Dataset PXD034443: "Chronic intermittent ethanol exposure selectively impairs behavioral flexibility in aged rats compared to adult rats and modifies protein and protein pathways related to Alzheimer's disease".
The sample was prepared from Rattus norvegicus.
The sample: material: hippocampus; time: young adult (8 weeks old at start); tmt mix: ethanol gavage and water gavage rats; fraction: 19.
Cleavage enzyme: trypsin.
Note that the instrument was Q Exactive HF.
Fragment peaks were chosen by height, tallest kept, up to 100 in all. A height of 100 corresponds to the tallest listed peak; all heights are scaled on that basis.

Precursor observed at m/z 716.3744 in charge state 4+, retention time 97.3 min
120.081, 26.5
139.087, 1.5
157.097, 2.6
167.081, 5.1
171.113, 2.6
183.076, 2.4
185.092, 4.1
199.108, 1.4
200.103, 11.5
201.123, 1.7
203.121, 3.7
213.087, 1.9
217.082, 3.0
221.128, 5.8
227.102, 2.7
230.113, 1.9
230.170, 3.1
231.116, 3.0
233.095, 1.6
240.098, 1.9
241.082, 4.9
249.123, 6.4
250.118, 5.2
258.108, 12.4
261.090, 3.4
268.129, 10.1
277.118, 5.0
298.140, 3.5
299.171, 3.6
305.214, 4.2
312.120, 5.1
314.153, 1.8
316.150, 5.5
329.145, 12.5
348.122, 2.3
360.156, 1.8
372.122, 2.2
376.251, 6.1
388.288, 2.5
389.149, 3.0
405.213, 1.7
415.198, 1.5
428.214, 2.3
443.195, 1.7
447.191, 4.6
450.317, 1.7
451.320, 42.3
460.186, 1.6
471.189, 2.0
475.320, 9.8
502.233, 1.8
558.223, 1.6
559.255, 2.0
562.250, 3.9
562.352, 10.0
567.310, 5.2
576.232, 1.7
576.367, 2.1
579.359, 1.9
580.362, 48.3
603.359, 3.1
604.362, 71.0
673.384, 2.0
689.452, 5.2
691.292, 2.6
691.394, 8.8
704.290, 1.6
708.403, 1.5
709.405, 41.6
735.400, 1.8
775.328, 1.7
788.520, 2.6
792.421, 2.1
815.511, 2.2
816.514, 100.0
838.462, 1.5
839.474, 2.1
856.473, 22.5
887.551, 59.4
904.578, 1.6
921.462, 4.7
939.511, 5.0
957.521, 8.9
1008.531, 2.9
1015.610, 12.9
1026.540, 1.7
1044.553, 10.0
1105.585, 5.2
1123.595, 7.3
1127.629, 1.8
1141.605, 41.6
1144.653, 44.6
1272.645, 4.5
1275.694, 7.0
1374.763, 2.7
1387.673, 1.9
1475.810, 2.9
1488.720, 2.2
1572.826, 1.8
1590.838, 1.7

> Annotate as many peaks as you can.
816.514: b5; 604.362: b3; 887.551: b6; 580.362: y2; 1144.653: b8; 451.320: y1; 1141.605: y7; 709.405: y3; 120.081: imm(F); 856.473: y4; 1015.610: b7; 329.145: internal AQE; 258.108: internal QE; 200.103: internal AQ; 562.352: y2-H2O; 1044.553: y6; 475.320: b2; 957.521: y5; 691.394: y3-H2O; 1123.595: y7-H2O; 1275.694: b9; 249.123: internal TF; 376.251: b1; 221.128: internal TF-CO; 316.150: internal VTD; 167.081: internal PS-H2O; 277.118: internal FE; 939.511: y5-H2O; 447.191: internal MVTD; 1272.645: y8; 305.214: cleaved tag; 185.092: internal PS; 562.250: internal PSTFE; 203.121: internal MV-CO; 299.171: internal VAQ; 298.140: internal VTD-H2O; 261.090: internal EM; 217.082: internal TD; 389.149: internal QEM; 231.116: internal MV; 1475.810: b11; 1374.763: b10; 171.113: internal VA; 788.520: a5; 157.097: internal PS-CO; 691.292: internal PSTFEE; 428.214: internal VAQE; 348.122: internal TDM; 1488.720: y10; 576.367: a3; 230.113: internal QE-CO; 1387.673: y9; 240.098: internal QE-H2O; 360.156: internal EMV; 1127.629: b8-NH3; 1572.826: b12-H2O; 1590.838: b12; 1026.540: y6-H2O; 201.123: internal VT; 233.095: internal EM-CO; 460.186: internal AQEM; 838.462: y4-H2O

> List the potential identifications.
[+304.2071]-AVEIVAQEMVTDMPSTFEEK[+304.2071]
ID confidence: 0.99

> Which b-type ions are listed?
b1, b2, b3, b5, b6, b7, b8, b9, b10, b11 and b12.

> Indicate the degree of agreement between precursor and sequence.
theoretical_mz=716.3745; error=-0.1 ppm.

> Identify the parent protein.
Sterol carrier protein 2 (Scp2, P11915), residues 251 to 270; number of other genes with the same peptide: 1.

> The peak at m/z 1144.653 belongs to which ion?
m/z 1144.653 is assigned as b8, that is, the first 8 residues (AVEIVAQE), charge 1+.